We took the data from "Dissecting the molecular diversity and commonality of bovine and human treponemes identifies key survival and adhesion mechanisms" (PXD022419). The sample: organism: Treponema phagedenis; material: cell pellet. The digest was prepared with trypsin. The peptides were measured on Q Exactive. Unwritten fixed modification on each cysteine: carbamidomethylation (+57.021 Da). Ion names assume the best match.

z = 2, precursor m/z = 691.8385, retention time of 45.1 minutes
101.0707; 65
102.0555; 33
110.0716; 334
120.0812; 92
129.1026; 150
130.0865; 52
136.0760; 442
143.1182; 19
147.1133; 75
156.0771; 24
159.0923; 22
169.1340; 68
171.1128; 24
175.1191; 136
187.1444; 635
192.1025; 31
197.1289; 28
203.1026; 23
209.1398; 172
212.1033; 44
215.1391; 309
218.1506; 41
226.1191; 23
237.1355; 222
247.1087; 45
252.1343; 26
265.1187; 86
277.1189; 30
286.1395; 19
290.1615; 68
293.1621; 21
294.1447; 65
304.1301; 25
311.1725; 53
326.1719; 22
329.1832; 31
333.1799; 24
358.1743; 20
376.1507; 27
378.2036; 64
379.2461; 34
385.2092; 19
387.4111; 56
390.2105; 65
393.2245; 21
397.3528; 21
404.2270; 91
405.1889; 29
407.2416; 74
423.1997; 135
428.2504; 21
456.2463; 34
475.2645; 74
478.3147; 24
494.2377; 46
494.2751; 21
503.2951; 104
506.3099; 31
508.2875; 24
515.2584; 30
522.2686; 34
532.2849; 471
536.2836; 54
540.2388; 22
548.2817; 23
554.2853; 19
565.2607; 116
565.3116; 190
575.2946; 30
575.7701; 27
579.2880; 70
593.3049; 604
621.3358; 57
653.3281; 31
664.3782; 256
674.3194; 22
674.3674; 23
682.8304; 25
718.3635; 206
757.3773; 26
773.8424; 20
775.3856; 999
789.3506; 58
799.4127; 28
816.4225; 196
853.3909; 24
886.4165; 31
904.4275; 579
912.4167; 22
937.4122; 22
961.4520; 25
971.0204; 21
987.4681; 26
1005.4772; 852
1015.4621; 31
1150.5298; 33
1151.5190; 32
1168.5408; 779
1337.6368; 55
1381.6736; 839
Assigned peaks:
175.1191	y1 +R
404.2270	y4 +GAT
475.2645	y5 +A
532.2849	y6 +G
718.3635	y7 +W
775.3856	y8 +G
904.4275	y9 +E
1005.4772	y10 +T
1168.5408	y11 +Y
215.1391	b2 +TL
378.2036	b3 +Y
515.2584	y6-NH3
757.3773	y8-H2O
886.4165	y9-H2O
987.4681	y10-H2O
494.2377	y10-H2O 2+
1150.5298	y11-H2O
1151.5190	y11-NH3
575.7701	y11-H2O 2+
197.1289	b2-H2O
961.4520	b9-H2O
187.1444	a2
682.8304	precursor-H2O 2+
247.1087	YT-H2O internal
265.1187	YT internal
102.0555	immonium E
136.0760	immonium Y
159.0923	immonium W
Candidates:
  TLYTEGWGAGATR (confidence 99%)
Theoretical neutral mass: 1381.6626 Da | Cleavages seen: 9 of 12 | Precursor neutral mass: 1381.662 Da | Specificity: one end was not made by the enzyme | Order not fixed by the main ion series: T1-L2, G10-T12